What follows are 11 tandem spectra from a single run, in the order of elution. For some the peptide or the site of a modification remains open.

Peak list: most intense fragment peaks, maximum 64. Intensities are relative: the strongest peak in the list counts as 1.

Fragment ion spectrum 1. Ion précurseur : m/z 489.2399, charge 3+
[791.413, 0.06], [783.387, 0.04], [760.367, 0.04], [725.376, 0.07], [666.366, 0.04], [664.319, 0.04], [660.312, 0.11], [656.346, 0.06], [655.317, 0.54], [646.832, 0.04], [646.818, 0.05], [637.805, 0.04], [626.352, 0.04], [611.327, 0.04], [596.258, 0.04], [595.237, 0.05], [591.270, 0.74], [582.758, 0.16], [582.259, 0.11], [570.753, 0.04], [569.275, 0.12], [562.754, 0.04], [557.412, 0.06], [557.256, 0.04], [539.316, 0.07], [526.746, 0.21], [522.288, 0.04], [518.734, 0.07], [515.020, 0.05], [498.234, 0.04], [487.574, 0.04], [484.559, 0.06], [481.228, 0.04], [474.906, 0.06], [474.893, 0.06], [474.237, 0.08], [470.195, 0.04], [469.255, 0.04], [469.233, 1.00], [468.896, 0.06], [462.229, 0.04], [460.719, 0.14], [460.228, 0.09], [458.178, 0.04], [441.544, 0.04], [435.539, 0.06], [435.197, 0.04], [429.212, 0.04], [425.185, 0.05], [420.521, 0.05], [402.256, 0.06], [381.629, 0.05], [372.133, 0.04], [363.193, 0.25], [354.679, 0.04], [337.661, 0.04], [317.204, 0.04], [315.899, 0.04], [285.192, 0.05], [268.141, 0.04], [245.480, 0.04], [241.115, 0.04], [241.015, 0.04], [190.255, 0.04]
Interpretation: [Carbamidomethyl]-VKEDPDGEHARR, 85%; else none of these, 15%
Fragment ions:
b2 285.19
y6-NH3²⁺ 354.68
y6²⁺ 363.19
y3 402.26
y8-H2O²⁺ 460.23
y8-NH3²⁺ 460.72
y8²⁺ 469.23
y4-NH3 522.29
y9²⁺ 526.75
y4 539.32
y10-H2O²⁺ 582.26
y10-NH3²⁺ 582.76
y10²⁺ 591.27
y11²⁺ 655.32
y6 725.38

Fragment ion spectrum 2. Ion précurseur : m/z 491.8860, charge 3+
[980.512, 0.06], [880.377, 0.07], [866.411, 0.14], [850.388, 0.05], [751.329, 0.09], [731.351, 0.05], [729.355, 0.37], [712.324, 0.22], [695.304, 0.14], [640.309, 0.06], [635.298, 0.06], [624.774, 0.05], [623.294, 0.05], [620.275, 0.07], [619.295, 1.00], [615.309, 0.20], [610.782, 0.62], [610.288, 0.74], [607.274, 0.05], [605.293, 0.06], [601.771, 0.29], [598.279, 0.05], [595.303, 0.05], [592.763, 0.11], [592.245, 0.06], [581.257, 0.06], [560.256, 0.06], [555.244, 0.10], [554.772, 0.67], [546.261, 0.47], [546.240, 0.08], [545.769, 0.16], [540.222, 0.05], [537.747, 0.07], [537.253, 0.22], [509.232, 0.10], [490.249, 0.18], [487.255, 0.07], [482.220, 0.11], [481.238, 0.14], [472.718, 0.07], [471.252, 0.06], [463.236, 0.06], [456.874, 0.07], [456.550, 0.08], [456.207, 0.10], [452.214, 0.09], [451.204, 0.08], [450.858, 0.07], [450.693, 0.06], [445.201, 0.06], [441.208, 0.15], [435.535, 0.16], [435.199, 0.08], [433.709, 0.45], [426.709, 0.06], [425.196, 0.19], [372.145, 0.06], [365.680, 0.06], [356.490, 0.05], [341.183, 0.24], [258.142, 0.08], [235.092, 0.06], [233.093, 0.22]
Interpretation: unknown

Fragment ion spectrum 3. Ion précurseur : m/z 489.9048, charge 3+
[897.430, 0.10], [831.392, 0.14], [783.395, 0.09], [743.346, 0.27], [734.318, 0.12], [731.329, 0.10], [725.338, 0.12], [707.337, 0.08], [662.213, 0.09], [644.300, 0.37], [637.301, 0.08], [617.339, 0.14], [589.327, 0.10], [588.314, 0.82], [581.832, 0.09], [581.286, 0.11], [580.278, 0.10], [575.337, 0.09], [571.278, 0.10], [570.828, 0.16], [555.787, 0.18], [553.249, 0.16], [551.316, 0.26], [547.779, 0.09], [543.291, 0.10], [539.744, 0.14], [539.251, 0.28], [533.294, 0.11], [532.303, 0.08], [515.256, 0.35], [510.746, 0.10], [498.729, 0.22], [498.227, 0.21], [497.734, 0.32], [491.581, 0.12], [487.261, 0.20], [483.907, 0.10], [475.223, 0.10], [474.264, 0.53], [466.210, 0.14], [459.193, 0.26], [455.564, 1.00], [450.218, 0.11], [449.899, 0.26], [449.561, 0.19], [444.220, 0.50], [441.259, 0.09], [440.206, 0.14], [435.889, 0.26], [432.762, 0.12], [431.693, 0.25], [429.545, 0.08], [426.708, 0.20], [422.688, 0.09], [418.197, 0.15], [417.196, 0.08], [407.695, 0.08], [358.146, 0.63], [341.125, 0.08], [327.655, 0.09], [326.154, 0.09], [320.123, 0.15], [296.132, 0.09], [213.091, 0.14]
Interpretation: YH[Carbamidomethyl]TINGHNAEVR, 25%; else [Carbamidomethyl]-YHTINGHNAEVR, 15%; else none of these, 60%
Fragment ions (best match):
b2 358.15
y8-NH3²⁺ 440.21
b3 459.19
y4 474.26
p-H2O³⁺ 483.91
b8²⁺ 497.73
y10²⁺ 555.79
y5-NH3 571.28
y5 588.31
b6-H2O 725.34
b6 743.35

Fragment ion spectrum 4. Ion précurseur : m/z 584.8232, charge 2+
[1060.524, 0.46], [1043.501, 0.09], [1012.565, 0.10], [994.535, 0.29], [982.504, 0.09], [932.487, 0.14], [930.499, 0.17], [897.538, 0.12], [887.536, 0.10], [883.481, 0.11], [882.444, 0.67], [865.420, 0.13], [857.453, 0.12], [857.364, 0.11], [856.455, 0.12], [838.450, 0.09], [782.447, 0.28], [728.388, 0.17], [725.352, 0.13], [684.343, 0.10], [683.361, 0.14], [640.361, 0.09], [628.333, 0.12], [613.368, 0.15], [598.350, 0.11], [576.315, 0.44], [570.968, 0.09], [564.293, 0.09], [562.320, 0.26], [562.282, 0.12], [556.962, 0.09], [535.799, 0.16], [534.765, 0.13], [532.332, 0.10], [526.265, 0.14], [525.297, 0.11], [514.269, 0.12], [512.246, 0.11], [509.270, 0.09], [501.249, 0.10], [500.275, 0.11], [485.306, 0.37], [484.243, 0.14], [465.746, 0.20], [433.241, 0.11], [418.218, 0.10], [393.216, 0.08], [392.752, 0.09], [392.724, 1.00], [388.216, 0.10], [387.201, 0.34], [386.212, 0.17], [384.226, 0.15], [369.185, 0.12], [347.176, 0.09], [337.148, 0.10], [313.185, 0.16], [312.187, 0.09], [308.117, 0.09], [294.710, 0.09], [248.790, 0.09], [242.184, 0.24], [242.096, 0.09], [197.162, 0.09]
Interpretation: none found

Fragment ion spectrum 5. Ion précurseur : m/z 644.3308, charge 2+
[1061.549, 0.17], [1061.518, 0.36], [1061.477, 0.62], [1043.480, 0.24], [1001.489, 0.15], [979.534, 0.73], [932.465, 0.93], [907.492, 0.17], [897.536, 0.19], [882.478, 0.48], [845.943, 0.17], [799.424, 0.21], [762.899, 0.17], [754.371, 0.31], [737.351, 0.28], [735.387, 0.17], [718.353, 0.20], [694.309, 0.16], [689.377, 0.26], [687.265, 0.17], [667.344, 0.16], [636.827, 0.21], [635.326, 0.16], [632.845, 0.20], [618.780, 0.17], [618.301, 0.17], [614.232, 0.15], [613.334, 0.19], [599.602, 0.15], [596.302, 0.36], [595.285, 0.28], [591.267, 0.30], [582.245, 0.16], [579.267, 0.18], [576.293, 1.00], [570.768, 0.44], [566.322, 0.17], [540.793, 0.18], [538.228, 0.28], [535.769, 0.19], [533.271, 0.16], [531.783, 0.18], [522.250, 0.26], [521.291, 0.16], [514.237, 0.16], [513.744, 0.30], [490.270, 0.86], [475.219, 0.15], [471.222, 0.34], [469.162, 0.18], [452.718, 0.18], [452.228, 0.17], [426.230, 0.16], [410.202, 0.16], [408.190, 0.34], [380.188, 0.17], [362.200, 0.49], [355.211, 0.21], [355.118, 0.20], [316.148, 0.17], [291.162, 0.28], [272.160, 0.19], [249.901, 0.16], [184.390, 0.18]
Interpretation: LNQDQLD[Carbamidomethyl]AVSK, 30%; else LNQDQLDAVSK[Carbamidomethyl], 5%; else none of these, 65%
Fragment ions (best match):
b4 471.22
y9-NH3²⁺ 522.25
y5 576.29
y10-NH3²⁺ 579.27
b5-NH3 582.25
p-H2O²⁺ 635.33
y6 689.38
y7-H2O 799.42
y8 932.47
y9-NH3 1043.48

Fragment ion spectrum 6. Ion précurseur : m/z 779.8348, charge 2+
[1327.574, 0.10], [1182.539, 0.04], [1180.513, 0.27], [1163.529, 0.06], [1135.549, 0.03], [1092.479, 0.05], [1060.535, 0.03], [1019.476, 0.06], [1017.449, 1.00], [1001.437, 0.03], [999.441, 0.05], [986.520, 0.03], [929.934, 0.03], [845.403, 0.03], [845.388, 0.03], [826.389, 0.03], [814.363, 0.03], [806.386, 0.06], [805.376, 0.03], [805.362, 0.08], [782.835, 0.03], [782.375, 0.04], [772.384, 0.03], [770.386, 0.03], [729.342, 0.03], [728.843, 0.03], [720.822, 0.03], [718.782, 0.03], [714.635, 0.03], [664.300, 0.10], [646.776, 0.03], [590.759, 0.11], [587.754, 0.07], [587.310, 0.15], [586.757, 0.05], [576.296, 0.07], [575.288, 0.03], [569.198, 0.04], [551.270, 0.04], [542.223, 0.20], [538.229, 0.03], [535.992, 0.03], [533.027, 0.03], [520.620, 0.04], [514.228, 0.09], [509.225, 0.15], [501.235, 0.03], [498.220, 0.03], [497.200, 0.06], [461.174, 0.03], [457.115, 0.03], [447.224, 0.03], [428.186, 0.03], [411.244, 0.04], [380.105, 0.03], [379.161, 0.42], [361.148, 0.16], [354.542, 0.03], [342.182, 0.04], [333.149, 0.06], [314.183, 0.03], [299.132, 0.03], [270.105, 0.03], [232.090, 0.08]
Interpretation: [Carbamidomethyl]-SSFYPDGGDQETAK, 40%; else none of these, 60%
Fragment ions:
b2 232.09
internal PDG 270.11
b3-H2O 361.15
b3 379.16
y10²⁺ 509.23
a4 514.23
b4 542.22
y5 576.30
y11²⁺ 590.76
y12²⁺ 664.30
y8 805.36
y10-H2O 999.44
y10 1017.45
y11 1180.51
y12 1327.57

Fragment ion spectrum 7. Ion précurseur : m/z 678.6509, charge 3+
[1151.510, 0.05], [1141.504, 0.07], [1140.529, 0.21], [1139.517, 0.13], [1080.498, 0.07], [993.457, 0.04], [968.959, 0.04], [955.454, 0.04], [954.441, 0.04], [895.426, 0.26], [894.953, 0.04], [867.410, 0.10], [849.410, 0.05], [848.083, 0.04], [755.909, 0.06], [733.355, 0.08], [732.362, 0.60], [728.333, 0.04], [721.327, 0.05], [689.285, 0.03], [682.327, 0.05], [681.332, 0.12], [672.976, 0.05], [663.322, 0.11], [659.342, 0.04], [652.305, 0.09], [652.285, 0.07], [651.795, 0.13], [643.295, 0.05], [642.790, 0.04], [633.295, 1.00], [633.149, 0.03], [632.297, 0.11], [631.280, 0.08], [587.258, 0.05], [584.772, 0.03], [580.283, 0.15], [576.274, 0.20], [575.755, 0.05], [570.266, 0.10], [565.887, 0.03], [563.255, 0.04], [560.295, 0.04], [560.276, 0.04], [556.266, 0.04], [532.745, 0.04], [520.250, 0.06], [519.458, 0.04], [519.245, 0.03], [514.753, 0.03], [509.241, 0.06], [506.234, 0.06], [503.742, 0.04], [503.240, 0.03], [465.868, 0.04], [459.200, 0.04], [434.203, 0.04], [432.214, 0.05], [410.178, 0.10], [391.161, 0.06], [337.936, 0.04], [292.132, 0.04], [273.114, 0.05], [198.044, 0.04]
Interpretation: unassigned

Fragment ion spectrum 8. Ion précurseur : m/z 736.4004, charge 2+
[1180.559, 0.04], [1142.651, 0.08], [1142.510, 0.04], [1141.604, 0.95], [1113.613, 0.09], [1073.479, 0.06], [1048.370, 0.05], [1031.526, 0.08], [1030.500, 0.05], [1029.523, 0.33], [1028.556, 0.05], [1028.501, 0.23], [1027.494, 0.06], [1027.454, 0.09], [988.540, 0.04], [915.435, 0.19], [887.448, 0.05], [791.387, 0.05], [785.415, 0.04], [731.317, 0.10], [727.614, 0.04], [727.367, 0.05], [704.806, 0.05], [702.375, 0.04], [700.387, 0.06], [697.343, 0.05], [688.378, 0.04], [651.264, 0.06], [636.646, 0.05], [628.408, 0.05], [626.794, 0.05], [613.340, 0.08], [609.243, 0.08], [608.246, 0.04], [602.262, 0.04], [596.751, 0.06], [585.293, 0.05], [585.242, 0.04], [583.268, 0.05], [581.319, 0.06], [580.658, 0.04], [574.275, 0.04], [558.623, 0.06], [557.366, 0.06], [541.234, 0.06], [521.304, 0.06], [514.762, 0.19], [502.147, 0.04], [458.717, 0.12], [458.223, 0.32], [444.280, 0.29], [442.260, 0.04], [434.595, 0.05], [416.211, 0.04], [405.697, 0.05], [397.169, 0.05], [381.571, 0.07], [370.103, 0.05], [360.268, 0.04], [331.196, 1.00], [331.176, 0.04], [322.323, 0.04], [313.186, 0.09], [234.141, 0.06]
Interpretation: [Carbamidomethyl]-RVC[Carbamidomethyl]EEIAIIPSK, 60%; else RVC[Carbamidomethyl]E[Carbamidomethyl]EIAIIPSK, 10%; else none of these, 30%
Fragment ions (best match):
y2 234.14
y3-H2O 313.19
y3 331.20
y4 444.28
b7²⁺ 458.22
b8²⁺ 514.76
y5 557.37
a4 574.28
b4-NH3 585.24
b4 602.26
y6 628.41
b5 731.32
b7 915.44
b8 1028.50
a9 1113.61
b9 1141.60

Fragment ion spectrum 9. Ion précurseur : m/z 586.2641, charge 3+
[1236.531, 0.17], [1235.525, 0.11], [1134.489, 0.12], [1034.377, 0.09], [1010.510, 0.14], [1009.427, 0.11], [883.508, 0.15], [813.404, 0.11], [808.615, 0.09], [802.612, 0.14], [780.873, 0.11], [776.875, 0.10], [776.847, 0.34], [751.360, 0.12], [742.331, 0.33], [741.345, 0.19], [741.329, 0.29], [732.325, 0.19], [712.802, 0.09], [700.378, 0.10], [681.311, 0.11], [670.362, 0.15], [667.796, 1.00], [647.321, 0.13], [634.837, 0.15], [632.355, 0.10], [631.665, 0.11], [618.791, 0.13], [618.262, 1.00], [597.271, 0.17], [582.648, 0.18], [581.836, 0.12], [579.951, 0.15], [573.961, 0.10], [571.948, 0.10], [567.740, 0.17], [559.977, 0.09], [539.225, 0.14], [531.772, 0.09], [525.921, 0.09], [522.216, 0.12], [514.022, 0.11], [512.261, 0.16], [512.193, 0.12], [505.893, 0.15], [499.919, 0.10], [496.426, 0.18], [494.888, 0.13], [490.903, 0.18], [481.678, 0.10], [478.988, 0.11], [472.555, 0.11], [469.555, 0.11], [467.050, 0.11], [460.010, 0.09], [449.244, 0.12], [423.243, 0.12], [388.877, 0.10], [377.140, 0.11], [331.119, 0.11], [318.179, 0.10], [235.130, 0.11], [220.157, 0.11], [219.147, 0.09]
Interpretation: none found

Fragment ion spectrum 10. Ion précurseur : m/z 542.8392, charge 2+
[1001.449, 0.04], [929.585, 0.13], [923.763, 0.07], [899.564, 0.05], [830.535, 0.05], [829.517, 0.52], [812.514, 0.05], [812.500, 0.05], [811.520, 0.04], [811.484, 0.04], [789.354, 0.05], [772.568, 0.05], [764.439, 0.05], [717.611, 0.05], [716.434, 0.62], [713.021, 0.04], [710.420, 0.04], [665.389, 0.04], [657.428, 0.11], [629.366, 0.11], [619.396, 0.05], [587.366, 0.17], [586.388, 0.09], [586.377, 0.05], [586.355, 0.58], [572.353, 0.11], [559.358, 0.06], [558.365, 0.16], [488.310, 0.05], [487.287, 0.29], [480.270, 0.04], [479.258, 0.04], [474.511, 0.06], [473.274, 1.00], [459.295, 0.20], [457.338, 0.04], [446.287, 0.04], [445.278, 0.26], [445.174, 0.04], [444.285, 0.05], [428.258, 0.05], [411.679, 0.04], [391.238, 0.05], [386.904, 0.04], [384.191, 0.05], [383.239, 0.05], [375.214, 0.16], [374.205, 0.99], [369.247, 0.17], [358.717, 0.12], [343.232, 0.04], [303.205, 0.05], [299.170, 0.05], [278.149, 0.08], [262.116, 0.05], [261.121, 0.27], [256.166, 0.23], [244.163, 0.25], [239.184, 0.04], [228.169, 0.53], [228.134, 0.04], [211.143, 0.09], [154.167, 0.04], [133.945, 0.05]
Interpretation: [Carbamidomethyl]-VVLPYLVPK, 40%; else none of these, 60%
Fragment ions:
a2 228.17
y2 244.16
b2 256.17
y3 343.23
y6²⁺ 358.72
b3 369.25
internal LPY 374.21
internal VLPY 473.27
internal LPYL 487.29
b5 629.37
y6 716.43
y7-NH3 812.50
y7 829.52

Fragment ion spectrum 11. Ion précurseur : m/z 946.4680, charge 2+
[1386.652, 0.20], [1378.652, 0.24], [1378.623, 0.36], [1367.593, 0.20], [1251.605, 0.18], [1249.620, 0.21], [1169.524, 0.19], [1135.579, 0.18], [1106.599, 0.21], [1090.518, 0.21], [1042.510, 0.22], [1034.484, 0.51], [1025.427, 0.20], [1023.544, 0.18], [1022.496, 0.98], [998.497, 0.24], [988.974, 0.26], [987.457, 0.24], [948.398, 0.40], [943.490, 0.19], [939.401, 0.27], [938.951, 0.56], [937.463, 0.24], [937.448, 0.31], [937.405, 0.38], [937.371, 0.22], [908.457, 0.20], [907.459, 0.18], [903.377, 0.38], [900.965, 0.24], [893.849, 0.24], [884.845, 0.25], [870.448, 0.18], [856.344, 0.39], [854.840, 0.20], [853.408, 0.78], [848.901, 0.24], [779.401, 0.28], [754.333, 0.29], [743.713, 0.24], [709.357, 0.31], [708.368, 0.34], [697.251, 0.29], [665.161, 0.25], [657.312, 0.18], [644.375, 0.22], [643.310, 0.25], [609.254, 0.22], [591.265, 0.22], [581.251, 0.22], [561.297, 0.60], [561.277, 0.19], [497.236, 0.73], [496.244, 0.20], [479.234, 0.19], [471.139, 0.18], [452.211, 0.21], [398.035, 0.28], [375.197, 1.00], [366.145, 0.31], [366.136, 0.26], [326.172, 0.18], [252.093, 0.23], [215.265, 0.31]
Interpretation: [Carbamidomethyl]-QTNLENLDQAFSVAER, 45%; else none of these, 55%
Fragment ions:
y3 375.20
b4-H2O 496.24
b4-NH3 497.24
y5 561.30
b5 643.31
y6 708.37
y7 779.40
b7-NH3 853.41
b7 870.45
y8 907.46
y8 13C 908.46
p-H2O²⁺ 937.45
y9 1022.50
y10 1135.58
y11 1249.62
y12 1378.65

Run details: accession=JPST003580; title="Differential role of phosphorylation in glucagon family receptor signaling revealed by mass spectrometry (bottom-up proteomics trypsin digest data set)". The sample was obtained from Homo sapiens. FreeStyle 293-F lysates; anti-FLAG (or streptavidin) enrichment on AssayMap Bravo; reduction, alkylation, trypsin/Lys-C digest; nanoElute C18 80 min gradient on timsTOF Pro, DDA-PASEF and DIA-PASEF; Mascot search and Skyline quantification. The sample: strain: FreeStyle 293-F; material: cells; treatment: biotinylated GCGR agonist; dose: 1 µM; time: 10 min. Digestion protease: trypsin.